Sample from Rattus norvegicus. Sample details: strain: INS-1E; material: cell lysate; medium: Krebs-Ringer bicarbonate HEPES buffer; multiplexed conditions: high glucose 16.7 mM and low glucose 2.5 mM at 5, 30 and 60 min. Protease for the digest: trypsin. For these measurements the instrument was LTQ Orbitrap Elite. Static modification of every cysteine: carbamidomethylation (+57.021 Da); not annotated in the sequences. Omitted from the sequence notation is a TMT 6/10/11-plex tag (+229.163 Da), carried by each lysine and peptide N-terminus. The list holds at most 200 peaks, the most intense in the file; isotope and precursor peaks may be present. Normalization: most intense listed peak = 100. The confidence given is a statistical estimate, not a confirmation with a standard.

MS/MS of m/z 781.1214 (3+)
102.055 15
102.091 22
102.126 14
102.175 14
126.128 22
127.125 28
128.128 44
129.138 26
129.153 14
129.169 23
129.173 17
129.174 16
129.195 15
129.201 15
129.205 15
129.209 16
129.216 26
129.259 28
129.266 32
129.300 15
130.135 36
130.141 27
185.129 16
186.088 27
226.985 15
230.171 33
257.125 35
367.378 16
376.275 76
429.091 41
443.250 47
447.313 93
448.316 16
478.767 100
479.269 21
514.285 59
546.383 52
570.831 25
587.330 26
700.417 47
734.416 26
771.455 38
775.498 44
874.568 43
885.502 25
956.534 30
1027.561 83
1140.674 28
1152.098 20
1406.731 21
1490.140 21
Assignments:
376.275 y_1 +K
447.313 y_2 +A
546.383 y_3 +V
775.498 y_5 +TQ
874.568 y_6 +V
587.330 b_3 +LED
700.417 b_4 +I
771.455 b_5 +A
885.502 b_6 +N
956.534 b_7 +A
1027.561 b_8 +A
1140.674 b_9 +L
185.129 IA internal
186.088 AN internal
257.125 ANA internal
102.055 imm. E
230.171 intact tag
126.128 reporter
127.125 reporter
128.128 reporter
129.138 reporter
130.135 reporter
130.141 reporter
448.316 y_2 isotope
Likeliest peptide: LEDIANAALAANAVTQVAK (99%)
Chemical formula: C97[13C]8H179N25[15N]2O32 | Calculated mass: 2340.3419 Da | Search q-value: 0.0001 | Source protein: Sec1 family domain-containing protein 1 (Scfd1, Q62991) | Location: 122-140